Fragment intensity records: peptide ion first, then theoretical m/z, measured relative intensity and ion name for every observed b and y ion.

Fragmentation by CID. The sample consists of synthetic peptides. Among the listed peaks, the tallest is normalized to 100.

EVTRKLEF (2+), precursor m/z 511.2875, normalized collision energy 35
  166.086=13 (y1)
  229.118=5 (b2)
  295.129=14 (y2)
  330.166=8 (b3)
  346.708=27 (y5++)
  364.227=9 (b6++)
  397.232=25 (y6++)
  408.213=5 (y3)
  428.748=100 (b7++)
  446.766=41 (y7++)
  486.267=11 (b4)
  536.308=6 (y4)
  614.362=22 (b5)
  692.409=9 (y5)
  727.446=51 (b6)
  793.457=36 (y6)
  856.489=13 (b7)
  892.525=1 (y7)

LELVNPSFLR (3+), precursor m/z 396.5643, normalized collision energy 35
  243.134=100 (b2)
  288.203=6 (y2)
  310.182=6 (y5++)
  356.218=8 (b3)
  367.203=10 (y6++)
  416.737=4 (y7++)
  435.271=8 (y3)
  455.286=6 (b4)
  473.279=35 (y8++)
  537.801=4 (y9++)
  569.329=4 (b5)
  619.356=4 (y5)
  733.399=4 (y6)

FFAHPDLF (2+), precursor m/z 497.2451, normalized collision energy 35
  166.086=53 (y1)
  279.170=7 (y2)
  295.144=9 (b2)
  300.650=4 (b5++)
  314.658=1 (y5++)
  350.177=9 (y6++)
  358.164=7 (b6++)
  366.181=3 (b3)
  394.197=2 (y3)
  414.706=77 (b7++)
  423.711=27 (y7++)
  491.250=40 (y4)
  503.240=10 (b4)
  600.293=13 (b5)
  628.309=4 (y5)
  699.346=28 (y6)
  715.320=10 (b6)
  828.404=100 (b7)
  846.414=4 (y7)

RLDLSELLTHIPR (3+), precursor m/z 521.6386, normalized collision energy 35
  175.119=13 (y1)
  261.661=33 (y4++)
  272.172=47 (y2)
  293.171=2 (b5++)
  312.185=35 (y5++)
  357.693=5 (b6++)
  368.727=17 (y6++)
  385.219=58 (b3)
  414.235=10 (b7++)
  425.269=40 (y7++)
  470.777=5 (b8++)
  489.790=5 (y8++)
  498.303=13 (b4)
  533.306=2 (y9++)
  585.336=7 (b5)
  589.848=53 (y10++)
  623.362=100 (y5)
  646.372=27 (b11++)
  647.362=5 (y11++)
  694.898=3 (b12++)
  703.904=7 (y12++)
  714.378=87 (b6)
  736.446=25 (y6)
  827.462=68 (b7)
  849.531=5 (y7)
  940.546=28 (b8)
  1041.594=17 (b9)

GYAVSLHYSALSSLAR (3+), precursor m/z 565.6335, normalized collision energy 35
  175.119=2 (y1)
  221.092=12 (b2)
  246.156=14 (y2)
  267.156=3 (y5++)
  292.129=13 (b3)
  323.698=7 (y6++)
  359.240=19 (y3)
  364.690=2 (b7++)
  391.198=9 (b4)
  402.732=3 (y8++)
  446.272=41 (y4)
  478.230=4 (b5)
  484.264=7 (y9++)
  489.738=12 (b9++)
  525.256=29 (b10++)
  533.304=79 (y5)
  552.793=8 (y10++)
  581.798=57 (b11++)
  591.314=2 (b6)
  609.336=9 (y11++)
  625.314=44 (b12++)
  646.388=23 (y6)
  652.852=49 (y12++)
  668.830=11 (b13++)
  702.386=43 (y13++)
  717.425=12 (y7)
  725.372=18 (b14++)
  728.373=22 (b7)
  737.904=100 (y14++)
  760.891=8 (b15++)
  804.457=2 (y8)
  978.468=3 (b9)
  1049.505=17 (b10)
  1162.589=2 (b11)

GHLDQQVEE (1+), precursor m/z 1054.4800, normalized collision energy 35
  308.172=2 (b3)
  423.199=7 (b4)
  551.257=12 (b5)
  632.289=3 (y5)
  679.316=34 (b6)
  747.316=3 (y6)
  778.384=96 (b7)
  860.400=11 (y7)
  907.427=100 (b8)
  997.458=3 (y8)

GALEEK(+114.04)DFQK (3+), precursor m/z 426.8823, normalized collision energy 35
  129.066=3 (b2)
  242.150=3 (b3)
  371.193=4 (b4)
  390.206=5 (y5++)
  454.727=3 (y6++)
  500.235=2 (b5)
  502.738=1 (b8++)
  519.249=12 (y7++)
  537.267=6 (y4)
  566.767=6 (b9++)
  575.791=100 (y8++)

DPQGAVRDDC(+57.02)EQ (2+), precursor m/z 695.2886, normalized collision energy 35
  213.087=3 (b2)
  276.119=8 (y2)
  341.146=5 (b3)
  362.690=2 (b7++)
  398.167=8 (b4)
  411.656=1 (y6++)
  420.204=4 (b8++)
  436.150=19 (y3)
  461.190=4 (y7++)
  469.204=38 (b5)
  477.717=3 (b9++)
  525.219=4 (y9++)
  551.177=12 (y4)
  557.733=18 (b10++)
  568.273=58 (b6)
  589.249=65 (y10++)
  622.254=63 (b11++)
  637.775=31 (y11++)
  666.204=23 (y5)
  724.374=29 (b7)
  822.305=100 (y6)
  839.401=22 (b8)
  921.373=62 (y7)
  954.428=26 (b9)
  992.410=19 (y8)
  1049.432=73 (y9)
  1114.458=28 (b10)
  1177.490=6 (y10)
  1243.501=79 (b11)

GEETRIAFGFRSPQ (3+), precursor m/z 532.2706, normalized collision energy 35
  187.071=7 (b2)
  244.129=6 (y2)
  287.135=2 (b5++)
  316.114=2 (b3)
  317.669=6 (y5++)
  331.161=6 (y3)
  343.677=4 (b6++)
  346.180=25 (y6++)
  379.196=44 (b7++)
  417.162=4 (b4)
  419.714=75 (y7++)
  452.730=57 (b8++)
  455.233=8 (y8++)
  481.241=32 (b9++)
  487.262=14 (y4)
  511.775=6 (y9++)
  554.775=7 (b10++)
  573.263=6 (b5)
  589.825=4 (y10++)
  632.825=15 (b11++)
  634.331=37 (y5)
  640.349=16 (y11++)
  676.341=31 (b12++)
  686.347=9 (b6)
  691.352=65 (y6)
  704.870=100 (y12++)
  724.868=8 (b13++)
  757.384=34 (b7)
  838.421=37 (y7)
  904.452=8 (b8)
  909.458=3 (y8)
  961.474=3 (b9)

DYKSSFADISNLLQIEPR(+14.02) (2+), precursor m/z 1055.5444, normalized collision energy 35
  407.193=2 (b3)
  415.230=17 (y3)
  494.225=6 (b4)
  528.314=12 (y4)
  581.257=4 (b5)
  656.373=27 (y5)
  728.325=10 (b6)
  765.420=1 (y13++)
  769.457=30 (y6)
  799.362=15 (b7)
  808.936=1 (y14++)
  848.433=1 (b15++)
  882.541=15 (y7)
  914.389=31 (b8)
  916.499=30 (y16++)
  961.481=1 (b17++)
  996.584=26 (y8)
  998.031=100 (y17++)
  1027.473=32 (b9)
  1083.616=88 (y9)
  1114.505=8 (b10)
  1196.700=64 (y10)
  1228.548=6 (b11)
  1311.727=48 (y11)
  1341.632=11 (b12)
  1382.764=48 (y12)
  1454.716=17 (b13)
  1529.832=22 (y13)
  1582.775=11 (b14)
  1616.864=22 (y14)
  1695.859=24 (b15)
  1703.896=33 (y15)
  1824.901=30 (b16)

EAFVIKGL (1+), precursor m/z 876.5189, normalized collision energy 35
  317.218=40 (y3)
  348.155=37 (b3)
  430.302=31 (y4)
  447.224=91 (b4)
  529.371=9 (y5)
  560.308=100 (b5)
  676.439=11 (y6)
  688.403=16 (b6)
  745.424=73 (b7)
  747.476=23 (y7)